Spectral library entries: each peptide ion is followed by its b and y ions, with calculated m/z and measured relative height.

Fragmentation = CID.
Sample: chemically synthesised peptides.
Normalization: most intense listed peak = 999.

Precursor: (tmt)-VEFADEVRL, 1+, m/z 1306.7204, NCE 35
- 387.271:150 "y3"
- 458.281:120 "b2"
- 516.314:659 "y4"
- 605.350:130 "b3"
- 631.341:70 "y5"
- 676.387:140 "b4"
- 702.378:40 "y6"
- 791.414:999 "b5"
- 849.446:779 "y7"
- 920.456:719 "b6"
- 978.489:90 "y8"
- 1019.525:440 "b7"
- 1175.626:689 "b8"

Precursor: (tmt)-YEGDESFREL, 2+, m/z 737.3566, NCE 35
- 390.698:10 "y6^2"
- 393.234:90 "b1"
- 417.246:20 "y3"
- 522.276:250 "b2"
- 564.314:60 "y4"
- 579.298:70 "b3"
- 607.288:320 "b8^2"
- 651.346:300 "y5"
- 671.809:549 "b9^2"
- 694.325:999 "b4"
- 780.389:769 "y6"
- 823.367:250 "b5"
- 895.416:20 "y7"
- 910.399:130 "b6"
- 952.437:190 "y8"
- 1057.468:80 "b7"
- 1081.480:100 "y9"

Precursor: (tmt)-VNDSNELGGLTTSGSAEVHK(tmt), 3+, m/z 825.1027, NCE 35
- 257.171:30 "y2^2"
- 306.705:10 "y3^2"
- 329.239:30 "b1"
- 371.226:10 "y4^2"
- 376.276:190 "y1"
- 406.745:20 "y5^2"
- 443.282:20 "b2"
- 450.261:20 "y6^2"
- 478.772:40 "y7^2"
- 513.335:350 "y2"
- 522.288:50 "y8^2"
- 558.308:240 "b3"
- 572.812:40 "y9^2"
- 612.403:150 "y3"
- 623.335:80 "y10^2"
- 645.341:30 "b4"
- 679.878:30 "y11^2"
- 708.388:50 "y12^2"
- 736.899:30 "y13^2"
- 741.446:170 "y4"
- 759.383:80 "b5"
- 793.441:999 "y14^2"
- 812.483:230 "y5"
- 857.962:10 "y15^2"
- 888.426:180 "b6"
- 899.515:80 "y6"
- 914.984:10 "y16^2"
- 956.536:200 "y7"
- 958.500:160 "y17^2"
- 1001.510:160 "b7"
- 1016.013:20 "y18^2"
- 1043.568:150 "y8"
- 1049.516:110 "b19^2"
- 1058.532:120 "b8"
- 1115.553:180 "b9"
- 1144.616:100 "y9"
- 1228.637:160 "b10"
- 1245.664:80 "y10"
- 1329.685:60 "b11"
- 1430.732:20 "b12"
- 1472.791:10 "y13"
- 1517.765:20 "b13"
- 1574.786:10 "b14"
- 1661.818:10 "b15"
- 1960.966:20 "b18"

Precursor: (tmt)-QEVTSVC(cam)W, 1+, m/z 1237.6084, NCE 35
- 358.229:62 "b1"
- 487.271:444 "b2"
- 586.340:481 "b3"
- 652.276:25 "y5"
- 687.387:493 "b4"
- 774.419:777 "b5"
- 873.488:913 "b6"
- 1033.519:999 "b7"

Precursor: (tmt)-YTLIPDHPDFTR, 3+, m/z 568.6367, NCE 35
- 175.119:10 "y1"
- 318.161:90 "y5^2"
- 386.690:370 "y6^2"
- 393.234:10 "b1"
- 423.235:170 "y3"
- 444.204:20 "y7^2"
- 492.730:639 "y8^2"
- 494.281:60 "b2"
- 535.298:500 "b7^2"
- 538.262:70 "y4"
- 549.272:40 "y9^2"
- 607.365:460 "b3"
- 635.315:999 "y5"
- 641.337:90 "b9^2"
- 656.338:20 "y11^2"
- 714.872:10 "b10^2"
- 720.449:849 "b4"
- 765.396:30 "b11^2"
- 772.374:100 "y6"
- 887.401:30 "y7"
- 932.529:260 "b6"
- 984.453:200 "y8"
- 1069.588:20 "b7"

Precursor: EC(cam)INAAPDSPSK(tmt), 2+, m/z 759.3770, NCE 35
- 290.081:10 "b2"
- 376.276:50 "y1"
- 403.165:20 "b3"
- 430.240:30 "y6^2"
- 463.308:10 "y2"
- 517.208:20 "b4"
- 558.298:20 "y9^2"
- 560.361:140 "y3"
- 588.245:90 "b5"
- 614.840:40 "y10^2"
- 647.393:60 "y4"
- 659.282:340 "b6"
- 694.856:20 "y11^2"
- 859.472:999 "y6"
- 871.361:10 "b8"
- 930.509:200 "y7"
- 958.393:50 "b9"
- 1001.547:40 "y8"
- 1115.589:40 "y9"
- 1142.478:10 "b11"

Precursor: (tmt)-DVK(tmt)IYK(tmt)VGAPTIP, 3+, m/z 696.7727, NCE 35
- 345.197:67 "b1"
- 555.314:333 "y6"
- 644.397:200 "y10^2"
- 717.968:67 "b6^2"
- 767.502:67 "b7^2"
- 796.013:67 "b8^2"
- 801.523:133 "b3"
- 831.531:732 "b9^2"
- 930.582:999 "b11^2"
- 987.124:932 "b12^2"

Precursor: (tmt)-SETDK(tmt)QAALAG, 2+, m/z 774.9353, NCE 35
- 317.202:20 "b1"
- 446.245:40 "b2"
- 510.292:40 "b5^2"
- 530.293:10 "y6"
- 547.292:20 "b3"
- 574.322:150 "b6^2"
- 609.840:330 "b7^2"
- 616.838:50 "y10^2"
- 645.359:839 "b8^2"
- 662.319:310 "b4"
- 701.901:999 "b9^2"
- 737.419:959 "b10^2"
- 887.551:220 "y7"
- 1002.578:10 "y8"
- 1019.577:20 "b5"
- 1103.626:40 "y9"
- 1147.636:10 "b6"
- 1232.668:10 "y10"

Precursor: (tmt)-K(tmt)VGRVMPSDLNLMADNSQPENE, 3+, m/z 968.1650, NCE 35
- 488.199:150 "y4"
- 565.368:20 "b6^2"
- 714.924:130 "b9^2"
- 771.466:20 "b10^2"
- 817.332:10 "y7"
- 828.487:80 "b11^2"
- 885.029:120 "b12^2"
- 932.359:10 "y8"
- 950.549:120 "b13^2"
- 986.068:80 "b14^2"
- 1003.396:10 "y9"
- 1043.581:210 "b15^2"
- 1100.603:80 "b16^2"
- 1129.728:20 "b6"
- 1134.437:10 "y10"
- 1144.119:70 "b17^2"
- 1208.148:999 "b18^2"
- 1321.196:50 "b20^2"
- 1428.840:20 "b9"

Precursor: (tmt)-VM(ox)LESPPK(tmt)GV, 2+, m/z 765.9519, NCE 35
- 329.239:230 "b1"
- 363.739:10 "y5^2"
- 476.274:130 "b2"
- 532.366:40 "y3"
- 589.358:130 "b3"
- 601.836:10 "y9^2"
- 629.418:150 "y4"
- 678.902:480 "b8^2"
- 707.412:230 "b9^2"
- 718.401:440 "b4"
- 726.471:999 "y5"
- 805.433:450 "b5"
- 813.503:839 "y6"
- 902.485:10 "b6"
- 942.546:250 "y7"
- 1055.630:190 "y8"
- 1202.665:260 "y9"
- 1356.796:10 "b8"

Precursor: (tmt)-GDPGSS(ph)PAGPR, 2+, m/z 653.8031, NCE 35
- 272.172:60 "y2"
- 287.192:30 "b1"
- 329.193:90 "y3"
- 376.160:30 "y7^2"
- 400.230:20 "y4"
- 402.219:999 "b2"
- 404.671:10 "y8^2"
- 453.197:30 "y9^2"
- 497.283:719 "y5"
- 499.271:20 "b3"
- 556.293:160 "b4"
- 643.325:20 "b5"
- 664.281:10 "y6"
- 751.313:20 "y7"
- 808.335:120 "y8"
- 810.323:20 "b6"
- 905.388:629 "y9"
- 907.376:20 "b7"
- 978.413:60 "b8"
- 1035.435:50 "b9"
- 1132.487:30 "b10"

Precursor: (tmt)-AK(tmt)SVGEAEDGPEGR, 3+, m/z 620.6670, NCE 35
- 232.140:60 "y2"
- 315.646:10 "y6^2"
- 329.736:20 "b2^2"
- 373.252:40 "b3^2"
- 422.786:40 "b4^2"
- 451.297:30 "b5^2"
- 515.257:619 "y5"
- 551.337:60 "b7^2"
- 601.768:50 "y12^2"
- 630.284:30 "y6"
- 673.372:999 "b9^2"
- 701.883:80 "b10^2"
- 750.409:20 "b11^2"
- 759.327:10 "y7"
- 780.397:20 "y13^2"
- 814.930:160 "b12^2"
- 830.364:30 "y8"
- 843.441:40 "b13^2"
- 844.566:30 "b4"
- 1016.428:30 "y10"

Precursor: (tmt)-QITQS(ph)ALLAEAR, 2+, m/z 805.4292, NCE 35
- 246.156:150 "y2"
- 358.229:230 "b1"
- 372.224:30 "y7^2"
- 375.199:120 "y3"
- 446.236:250 "y4"
- 455.723:20 "y8^2"
- 471.313:200 "b2"
- 519.753:20 "y9^2"
- 559.320:330 "y5"
- 570.276:50 "y10^2"
- 572.361:140 "b3"
- 626.818:20 "y11^2"
- 672.404:200 "y6"
- 700.419:320 "b4"
- 743.441:999 "y7"
- 867.417:30 "b5"
- 910.439:90 "y8"
- 938.455:40 "b6"
- 1038.498:40 "y9"
- 1051.539:240 "b7"
- 1139.546:100 "y10"
- 1164.623:240 "b8"
- 1235.660:170 "b9"
- 1252.630:160 "y11"
- 1364.702:180 "b10"
- 1435.740:90 "b11"